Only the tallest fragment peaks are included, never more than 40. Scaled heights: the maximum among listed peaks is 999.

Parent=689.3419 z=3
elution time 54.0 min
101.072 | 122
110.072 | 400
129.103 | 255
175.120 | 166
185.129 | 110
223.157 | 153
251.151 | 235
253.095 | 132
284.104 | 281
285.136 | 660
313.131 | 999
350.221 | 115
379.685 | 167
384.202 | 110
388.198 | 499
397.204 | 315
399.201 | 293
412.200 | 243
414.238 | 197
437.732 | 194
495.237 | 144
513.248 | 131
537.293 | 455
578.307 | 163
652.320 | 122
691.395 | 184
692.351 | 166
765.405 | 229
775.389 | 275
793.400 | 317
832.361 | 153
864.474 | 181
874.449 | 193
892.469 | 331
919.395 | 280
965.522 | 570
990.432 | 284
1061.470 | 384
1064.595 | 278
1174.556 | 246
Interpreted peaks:
399.201: y3
832.361: y7
919.395: y8
990.432: y9
1061.470: y10
1174.556: y11
251.151: b2
350.221: b3
578.307: b5
692.351: b6
793.400: b7
397.204: b7 2+
892.469: b8
129.103: y1-H2O
775.389: b7-H2O
388.198: b7-H2O 2+
874.449: b8-H2O
437.732: b8-H2O 2+
223.157: a2
765.405: a7
864.474: a8
185.129: int IA
253.095: int DH
110.072: immonium H
Top candidate: HLVNNNTVIAASGNFDHDK [almost certain]
Modified residues: none
Chemical formula: C88H136N28O30
Bonds covered: 11 of 18
Protein's organism: Candida albicans
Residues whose order the peaks leave open: H1-L2, G13-D16, H17-K19

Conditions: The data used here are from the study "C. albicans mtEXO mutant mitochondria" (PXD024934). The origin of the sample is Candida albicans. The sample: material: isolated mitochondria; extract: FASP trypsin digest. Digestion: trypsin. Precursors were fragmented using HCD; instrument: LTQ Orbitrap Elite.